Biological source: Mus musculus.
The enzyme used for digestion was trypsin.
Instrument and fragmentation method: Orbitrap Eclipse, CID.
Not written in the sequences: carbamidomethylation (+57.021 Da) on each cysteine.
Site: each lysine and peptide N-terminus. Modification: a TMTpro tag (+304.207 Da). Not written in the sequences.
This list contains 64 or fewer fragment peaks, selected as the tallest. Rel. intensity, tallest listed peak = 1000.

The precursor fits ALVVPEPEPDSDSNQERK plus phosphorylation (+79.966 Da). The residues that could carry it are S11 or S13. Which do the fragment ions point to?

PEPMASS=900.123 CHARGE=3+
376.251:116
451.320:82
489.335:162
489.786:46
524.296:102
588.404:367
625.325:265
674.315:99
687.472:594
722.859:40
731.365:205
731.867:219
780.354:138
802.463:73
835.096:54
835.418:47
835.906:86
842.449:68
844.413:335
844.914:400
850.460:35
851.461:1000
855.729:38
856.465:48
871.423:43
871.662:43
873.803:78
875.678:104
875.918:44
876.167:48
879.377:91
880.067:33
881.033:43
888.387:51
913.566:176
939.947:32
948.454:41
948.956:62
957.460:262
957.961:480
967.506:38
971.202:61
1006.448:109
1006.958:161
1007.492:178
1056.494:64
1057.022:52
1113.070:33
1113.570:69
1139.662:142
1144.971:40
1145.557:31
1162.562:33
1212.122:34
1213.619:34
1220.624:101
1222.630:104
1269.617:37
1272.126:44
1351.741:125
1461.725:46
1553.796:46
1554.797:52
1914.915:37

Agreement with y6 at 1145.557 and b12 at 1553.796 is found for S13 but not for S11. The position is S13, as in ALVVPEPEPDSDS(+79.97)NQERK.

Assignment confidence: 99%
Fragment assignments:
451.32  y1
489.79  y5^2
1145.56  y6
674.32  y8^2
780.35  y10^2
1006.45  y14^2
376.25  b1
489.34  b2
588.40  b3
687.47  b4
913.57  b6
1139.66  b8
1351.74  b10
1553.80  b12
524.30  y6-98^2
625.33  y8-98^2
1461.73  y10-98
731.37  y10-98^2
844.41  y12-98^2
957.46  y14-98^2
1113.07  y17-98^2
731.87  y10-98^2+i
844.91  y12-98^2+i
957.96  y14-98^2+i
1006.96  y14^2+i
1113.57  y17-98^2+i
1554.80  b12+i